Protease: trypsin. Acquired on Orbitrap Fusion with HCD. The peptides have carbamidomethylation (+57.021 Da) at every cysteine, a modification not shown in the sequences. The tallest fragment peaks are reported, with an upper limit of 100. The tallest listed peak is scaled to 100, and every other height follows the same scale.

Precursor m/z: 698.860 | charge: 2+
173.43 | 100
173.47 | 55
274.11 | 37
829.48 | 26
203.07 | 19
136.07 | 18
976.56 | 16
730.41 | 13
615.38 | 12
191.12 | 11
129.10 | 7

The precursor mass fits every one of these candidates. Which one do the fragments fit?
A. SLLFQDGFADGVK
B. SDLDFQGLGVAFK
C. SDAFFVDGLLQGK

The answer is C, SDAFFVDGLLQGK.

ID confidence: high
Ion assignments: {"274.11": "b3", "829.48": "y8", "203.07": "b2", "976.56": "y9", "730.41": "y7", "129.10": "y1-H2O"}